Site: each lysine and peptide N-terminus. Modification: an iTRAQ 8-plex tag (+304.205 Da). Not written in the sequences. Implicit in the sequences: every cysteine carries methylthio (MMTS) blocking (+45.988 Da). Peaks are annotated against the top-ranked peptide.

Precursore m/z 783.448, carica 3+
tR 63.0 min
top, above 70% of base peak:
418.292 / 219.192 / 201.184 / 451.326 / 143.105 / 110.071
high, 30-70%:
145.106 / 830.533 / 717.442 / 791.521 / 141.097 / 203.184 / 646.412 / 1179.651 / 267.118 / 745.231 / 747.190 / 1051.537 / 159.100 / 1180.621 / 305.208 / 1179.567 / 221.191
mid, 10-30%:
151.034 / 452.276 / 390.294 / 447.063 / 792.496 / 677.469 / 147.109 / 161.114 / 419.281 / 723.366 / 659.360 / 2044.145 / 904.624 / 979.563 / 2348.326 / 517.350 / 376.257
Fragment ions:
  451.326 y1 +K
  791.521 y4 +NLI
  904.624 y5 +I
  418.292 b1 +L
  646.412 b3 +VE
  717.442 b4 +A
  830.533 b5 +L
  390.294 a1
  110.071 immonium H
Suggested sequence: LVEALCAEHQINLIK, very strong, 99%
PTMs: only the fixed ones
Calculated monoisotopic mass: 2347.3217 Da
Explained intensity: 31%
Backbone bonds with an ion: 7 of 14
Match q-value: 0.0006
Source protein: Small ribosomal subunit protein eS12 (RPS12, P25398)
Protein positions: 64-78
Taxon: Homo sapiens
Neutral mass: 2347.322 Da
Order not fixed by the main ion series: V2-E3, C6-Q10, N12-I14

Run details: The analysed material came from Homo sapiens. Cell lysate proteins digested and fractionated (apparently cation exchange, CEX fractions); 85 min LC gradient on a TripleTOF 5600. Experimental condition: strain: Calu-3; material: cells. Peptides were produced with trypsin as the protease. Mass spectrometer: TripleTOF 5600.